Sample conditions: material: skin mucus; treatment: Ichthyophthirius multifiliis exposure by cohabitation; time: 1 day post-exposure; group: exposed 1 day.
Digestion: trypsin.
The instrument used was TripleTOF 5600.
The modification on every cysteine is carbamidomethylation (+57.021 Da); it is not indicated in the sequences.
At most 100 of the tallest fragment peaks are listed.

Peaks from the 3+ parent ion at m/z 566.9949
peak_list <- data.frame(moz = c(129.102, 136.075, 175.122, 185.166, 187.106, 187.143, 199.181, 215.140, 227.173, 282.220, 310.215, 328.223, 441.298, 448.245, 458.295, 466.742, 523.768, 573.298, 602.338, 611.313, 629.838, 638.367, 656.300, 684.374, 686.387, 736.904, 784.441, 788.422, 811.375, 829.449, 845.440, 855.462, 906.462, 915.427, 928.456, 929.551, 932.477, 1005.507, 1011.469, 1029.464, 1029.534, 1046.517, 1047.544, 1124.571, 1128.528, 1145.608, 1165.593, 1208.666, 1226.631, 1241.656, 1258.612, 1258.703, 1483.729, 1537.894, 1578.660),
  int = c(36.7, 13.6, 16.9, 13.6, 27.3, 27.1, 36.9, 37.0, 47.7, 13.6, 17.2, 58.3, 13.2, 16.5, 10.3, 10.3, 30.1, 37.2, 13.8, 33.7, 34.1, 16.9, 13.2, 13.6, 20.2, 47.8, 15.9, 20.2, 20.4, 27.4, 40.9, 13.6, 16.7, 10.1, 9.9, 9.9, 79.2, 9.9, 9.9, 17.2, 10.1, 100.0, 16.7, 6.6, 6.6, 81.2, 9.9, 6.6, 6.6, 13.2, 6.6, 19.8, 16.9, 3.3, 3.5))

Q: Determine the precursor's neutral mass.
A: The calculation (m/z − 1.00728) × 3 returns 1697.963 Da.

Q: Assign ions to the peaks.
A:
- 175.122: y1
- 788.422: y7
- 845.440: y8
- 932.477: y9
- 466.742: y9²⁺
- 1046.517: y10
- 523.768: y10²⁺
- 1145.608: y11
- 573.298: y11²⁺
- 629.838: y12²⁺
- 686.387: y13²⁺
- 736.904: y14²⁺
- 227.173: b2
- 328.223: b3
- 1241.656: y12-NH3
- 784.441: y15-H2O²⁺
- 310.215: b3-H2O
- 1208.666: b12-H2O
- 199.181: a2
- 187.143: internal-LT-CO
- 215.140: internal-LT

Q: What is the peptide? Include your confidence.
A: ILTLLVNSGGEEVAKR
Match probability: 0.99
Alternative assignments: none found

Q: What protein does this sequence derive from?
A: Lamin B2 (A0A8C2K4C6), residues 526 to 541; the same sequence is also encoded elsewhere (other genes: 6).

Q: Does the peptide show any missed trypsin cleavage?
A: Cleavage did not occur after K15; the total is 1.

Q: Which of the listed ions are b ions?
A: b2 and b3.

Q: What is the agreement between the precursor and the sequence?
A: The deviation from the calculated m/z of 566.9965 is -2.8 ppm.